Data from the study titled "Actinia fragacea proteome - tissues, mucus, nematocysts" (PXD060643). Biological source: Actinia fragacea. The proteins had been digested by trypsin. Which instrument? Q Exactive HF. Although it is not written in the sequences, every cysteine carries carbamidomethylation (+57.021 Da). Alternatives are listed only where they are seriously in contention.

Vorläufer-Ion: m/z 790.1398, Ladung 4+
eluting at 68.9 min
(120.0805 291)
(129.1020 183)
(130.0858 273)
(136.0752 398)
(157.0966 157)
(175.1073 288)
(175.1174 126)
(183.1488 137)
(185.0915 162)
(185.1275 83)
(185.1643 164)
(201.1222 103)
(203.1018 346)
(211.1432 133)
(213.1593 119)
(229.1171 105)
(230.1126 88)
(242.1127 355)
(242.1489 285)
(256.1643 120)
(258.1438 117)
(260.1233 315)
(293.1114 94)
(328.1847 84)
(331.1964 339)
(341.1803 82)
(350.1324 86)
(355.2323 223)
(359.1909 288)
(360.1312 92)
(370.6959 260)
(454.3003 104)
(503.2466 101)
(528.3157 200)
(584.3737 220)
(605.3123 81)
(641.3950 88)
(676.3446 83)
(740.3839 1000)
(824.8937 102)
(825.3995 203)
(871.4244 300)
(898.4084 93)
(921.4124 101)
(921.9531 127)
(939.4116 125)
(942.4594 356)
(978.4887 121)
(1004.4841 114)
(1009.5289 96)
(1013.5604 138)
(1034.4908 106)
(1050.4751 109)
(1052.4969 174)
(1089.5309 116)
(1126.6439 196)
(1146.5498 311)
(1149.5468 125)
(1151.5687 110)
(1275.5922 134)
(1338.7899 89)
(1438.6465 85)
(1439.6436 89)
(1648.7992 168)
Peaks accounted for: y1 (175.1174); y6 (740.3839); y6^2+ (370.6959); y7 (871.4244); y8 (942.4594); y9 (1089.5309); y10 (1146.5498); y11 (1275.5922); y12 (1438.6465); y14 (1648.7992); y14^2+ (824.8937); b2 (203.1018); b3 (260.1233); b4 (359.1909); b2-H2O (185.0915); b3-H2O (242.1127); b4-H2O (341.1803); a2 (175.1073); a4 (331.1964); internal-GV-CO (129.1020); internal-GV (157.0966); internal-PI-CO (183.1488); internal-VL-CO (185.1643); internal-VT (201.1222); internal-PI (211.1432); internal-VL (213.1593); internal-LD (229.1171); internal-GVV (256.1643); internal-TGV (258.1438); internal-YE (293.1114); internal-VLD (328.1847); internal-YEG (350.1324); internal-PIYE (503.2466); imm. F (120.0805); imm. Y (136.0752); y12 isotope (1439.6436)
Peptide call: TTGVVLDAGDGVTHSVPIYEGFAMPHSIMR, probable
Chemical formula: C139H217N37O43S2
Mass error: -2.3 ppm
Share of listed intensity explained: 66%
Backbone bonds with an ion: 12 of 29
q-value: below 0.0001
Precursor neutral mass: 3156.530 Da